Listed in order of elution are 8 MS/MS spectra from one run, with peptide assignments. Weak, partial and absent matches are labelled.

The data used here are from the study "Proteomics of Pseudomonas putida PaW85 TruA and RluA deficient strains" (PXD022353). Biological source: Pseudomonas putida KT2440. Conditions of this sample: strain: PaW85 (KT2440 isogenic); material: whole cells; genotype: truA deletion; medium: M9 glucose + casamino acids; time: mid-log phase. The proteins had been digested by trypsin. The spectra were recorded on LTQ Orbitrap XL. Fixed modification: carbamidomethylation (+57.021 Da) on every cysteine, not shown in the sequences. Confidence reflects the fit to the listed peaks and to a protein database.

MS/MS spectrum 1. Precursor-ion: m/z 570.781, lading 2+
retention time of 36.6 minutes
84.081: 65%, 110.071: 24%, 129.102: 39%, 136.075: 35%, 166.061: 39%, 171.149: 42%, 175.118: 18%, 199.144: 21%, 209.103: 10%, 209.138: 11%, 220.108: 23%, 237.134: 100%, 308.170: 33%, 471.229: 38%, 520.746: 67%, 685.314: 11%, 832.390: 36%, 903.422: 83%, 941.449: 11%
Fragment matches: 110.071 = Imm-H | 175.118 = y1 | 209.103 = internal HA | 209.138 = a2 | 237.134 = b2 | 308.170 = b3 | 520.746 = y8^2+ | 685.314 = y5 | 832.390 = y6 | 903.422 = y7
Suggested sequence: VHAFHNVCR selected as M+1 99%
Chemical formula: C49H74N18O12S
Explained intensity: 56%
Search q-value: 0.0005
Neutral mass: 1139.547 Da (M+1 peak)

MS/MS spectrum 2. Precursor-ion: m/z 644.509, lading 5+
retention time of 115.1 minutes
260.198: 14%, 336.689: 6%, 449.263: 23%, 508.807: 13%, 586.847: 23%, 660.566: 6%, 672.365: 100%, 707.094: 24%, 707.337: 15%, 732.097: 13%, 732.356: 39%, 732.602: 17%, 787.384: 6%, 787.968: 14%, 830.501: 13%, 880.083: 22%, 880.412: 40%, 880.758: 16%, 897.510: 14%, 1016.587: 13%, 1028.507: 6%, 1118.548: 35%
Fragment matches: 336.689 = y6^2+ | 672.365 = y6 | 787.384 = y7 | 880.083 = y23^3+ | 880.412 = y23^3+ 13C | 1118.548 = y10
Suggested sequence: AGYTSVAEFHYVHHDQAGKPYADPAELSR selected as M+2 60%
Neutral mass: 3217.509 Da (M+2 peak)

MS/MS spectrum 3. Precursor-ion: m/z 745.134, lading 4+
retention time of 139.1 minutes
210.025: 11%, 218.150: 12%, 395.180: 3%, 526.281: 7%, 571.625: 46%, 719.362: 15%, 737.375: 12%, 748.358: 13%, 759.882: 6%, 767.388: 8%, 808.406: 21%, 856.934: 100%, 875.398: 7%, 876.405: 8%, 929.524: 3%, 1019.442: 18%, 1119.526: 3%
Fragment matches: 218.150 = y2 | 395.180 = b3 | 571.625 = y16^3+ | 719.362 = b7-18 | 737.375 = b7 | 759.882 = y14^2+ | 808.406 = y15^2+ | 856.934 = y16^2+
Suggested sequence: AWHAASLPLSLDPPPKREGTFSGEPDAK selected as M+3 60%
Neutral mass: 2976.507 Da (M+3 peak)

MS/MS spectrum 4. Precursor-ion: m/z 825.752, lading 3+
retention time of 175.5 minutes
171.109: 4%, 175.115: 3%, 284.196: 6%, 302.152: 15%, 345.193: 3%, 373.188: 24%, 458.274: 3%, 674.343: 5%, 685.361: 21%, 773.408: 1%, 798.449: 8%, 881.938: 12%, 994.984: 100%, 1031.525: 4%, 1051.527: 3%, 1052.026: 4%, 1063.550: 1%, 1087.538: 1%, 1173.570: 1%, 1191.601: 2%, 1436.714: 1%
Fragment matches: 302.152 = b3 | 345.193 = a4 | 373.188 = b4 | 881.938 = y16^2+ | 994.984 = y18^2+ | 1051.527 = y19^2+ | 1052.026 = y19^2+ 13C
Suggested sequence: GLMAIPEPTEDRATQEAAFASLR selected as M+1 60%
Neutral mass: 2474.234 Da (M+1 peak)

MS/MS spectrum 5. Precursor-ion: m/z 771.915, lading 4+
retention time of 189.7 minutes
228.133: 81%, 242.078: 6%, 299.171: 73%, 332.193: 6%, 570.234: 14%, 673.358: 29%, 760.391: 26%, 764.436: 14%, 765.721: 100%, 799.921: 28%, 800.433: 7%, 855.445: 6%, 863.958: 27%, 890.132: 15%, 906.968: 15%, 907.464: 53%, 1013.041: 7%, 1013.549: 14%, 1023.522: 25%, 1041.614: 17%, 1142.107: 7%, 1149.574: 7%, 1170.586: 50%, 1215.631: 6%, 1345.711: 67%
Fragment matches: 228.133 = b2 | 299.171 = b3 | 673.358 = y11^2+ | 760.391 = y6 | 906.968 = y15^2+ | 907.464 = y7 | 1023.522 = b19-17^2+ | 1149.574 = y9 | 1345.711 = y11
Suggested sequence: VQAVQQFGGNIKPEQLPVELFEEQAKR selected as M+2 75%; or VQAVQQFGGN[+0.9840]IKPEQLPVELFEEQAKR selected as M+1 15%
Neutral mass: 3083.631 Da (M+2 peak)

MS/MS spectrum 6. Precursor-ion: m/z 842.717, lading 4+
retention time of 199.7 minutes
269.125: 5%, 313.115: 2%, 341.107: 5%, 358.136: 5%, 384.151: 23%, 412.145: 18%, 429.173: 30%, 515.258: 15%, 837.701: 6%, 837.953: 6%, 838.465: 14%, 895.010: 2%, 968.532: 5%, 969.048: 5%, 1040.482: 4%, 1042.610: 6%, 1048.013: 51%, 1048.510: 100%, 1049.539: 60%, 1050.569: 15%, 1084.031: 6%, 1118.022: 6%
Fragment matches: 515.258 = y4 | 837.701 = precursor-18^4+ | 837.953 = precursor-17^4+ | 838.465 = y7 | 895.010 = b17^2+ | 968.532 = b18^2+
Suggested sequence: ARLPLKLTVINGEPDGNFPNGIPNPLLPENR selected as M+2 35%; or ARLPLKLTVINGEPDGNFPNGIPN[+0.9840]PLLPENR selected as M+1 20%
Neutral mass: 3366.839 Da (M+2 peak)

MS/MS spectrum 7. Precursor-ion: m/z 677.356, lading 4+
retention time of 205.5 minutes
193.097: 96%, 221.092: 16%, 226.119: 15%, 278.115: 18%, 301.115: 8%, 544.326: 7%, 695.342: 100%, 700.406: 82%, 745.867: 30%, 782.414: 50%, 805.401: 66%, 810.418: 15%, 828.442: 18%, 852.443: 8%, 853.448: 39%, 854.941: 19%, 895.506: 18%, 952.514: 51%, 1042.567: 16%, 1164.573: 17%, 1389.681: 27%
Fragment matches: 782.414 = y7 | 810.418 = y15^2+ | 828.442 = b8 | 853.448 = b25^3+ | 895.506 = y8 | 1042.567 = y9
Suggested sequence: LDEKSVVGVGTGSTANFFIDALAQHK selected as M+2 60%
Neutral mass: 2705.395 Da (M+2 peak)

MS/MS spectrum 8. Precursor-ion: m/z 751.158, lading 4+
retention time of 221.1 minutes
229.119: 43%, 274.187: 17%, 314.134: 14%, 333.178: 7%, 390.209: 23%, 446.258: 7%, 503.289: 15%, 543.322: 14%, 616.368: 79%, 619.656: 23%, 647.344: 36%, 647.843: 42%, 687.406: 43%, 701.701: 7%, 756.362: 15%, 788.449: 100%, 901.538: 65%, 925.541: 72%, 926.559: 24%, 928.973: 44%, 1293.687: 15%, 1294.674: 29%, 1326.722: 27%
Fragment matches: 229.119 = internal LD | 314.134 = internal PTD | 333.178 = y3 | 446.258 = y4 | 616.368 = y6 | 687.406 = y7 | 788.449 = y8 | 901.538 = y9 | 1326.722 = b12
Suggested sequence: VTLQLDKSVDNLPTDSTASILTAGLLGEK selected as M+2 90%
Chemical formula: C130H223N33O47
Explained intensity: 51%
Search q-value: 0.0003
Neutral mass: 3000.603 Da (M+2 peak)